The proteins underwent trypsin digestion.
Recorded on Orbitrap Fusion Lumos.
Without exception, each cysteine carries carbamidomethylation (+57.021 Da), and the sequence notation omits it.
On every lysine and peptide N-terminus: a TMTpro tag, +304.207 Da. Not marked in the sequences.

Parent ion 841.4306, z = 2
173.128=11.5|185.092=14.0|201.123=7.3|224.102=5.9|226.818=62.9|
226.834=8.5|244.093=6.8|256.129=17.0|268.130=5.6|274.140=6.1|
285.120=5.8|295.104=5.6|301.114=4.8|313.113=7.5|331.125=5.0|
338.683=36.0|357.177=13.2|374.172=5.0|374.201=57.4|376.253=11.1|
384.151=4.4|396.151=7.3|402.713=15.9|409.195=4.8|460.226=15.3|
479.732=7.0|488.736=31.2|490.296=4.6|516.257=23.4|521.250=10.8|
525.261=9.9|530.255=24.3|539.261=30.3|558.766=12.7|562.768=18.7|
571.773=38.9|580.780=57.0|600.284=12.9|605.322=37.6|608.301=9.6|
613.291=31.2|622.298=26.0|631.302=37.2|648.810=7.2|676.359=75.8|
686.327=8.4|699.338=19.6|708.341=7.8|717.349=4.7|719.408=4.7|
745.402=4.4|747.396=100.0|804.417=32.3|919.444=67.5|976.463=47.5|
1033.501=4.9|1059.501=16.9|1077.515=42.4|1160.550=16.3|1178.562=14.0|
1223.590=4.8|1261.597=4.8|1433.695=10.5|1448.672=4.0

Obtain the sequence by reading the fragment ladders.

The 2+ precursor ion, m/z 841.4306, has neutral mass 1680.847 Da.

Stepping through the b ions from the N-terminus, beginning from a proton (1.007):
b1 376.253: +375.246 = A with the terminal +304.21
b2 490.296: +114.043 = N
b3 605.322: +115.026 = D
b4 676.359: +71.037 = A
b5 747.396: +71.037 = A
b6 804.417: +57.021 = G
b7 919.444: +115.027 = D
b8 976.463: +57.019 = G
b9 1077.515: +101.052 = T
b10 1178.562: +101.047 = T
Remaining mass between the last b ion and MH+ - H2O: 485.28 = a gap (residues unknown)

These steps get as far as ANDAAGDGTT[gap 485.28], leaving the gaps open.

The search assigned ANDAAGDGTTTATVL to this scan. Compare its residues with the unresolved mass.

- TATVL: calculated 485.285, observed 485.28
The peptide's calculated mass is 1680.849 Da.

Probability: 99%
Identified fragments: 747.396 b5; 676.359 b4; 919.444 b7; 976.463 b8; 1077.515 b9; 605.322 b3; 804.417 b6; 256.129 internal-TTA-18; 1059.501 b9-18; 1160.550 b10-18; 1178.562 b10; 376.253 b1; 1433.695 b13-18; 244.093 internal-AGD; 274.140 internal-TTA; 331.125 internal-GDGT; 301.114 internal-NDA; 1261.597 b11-18; 490.296 b2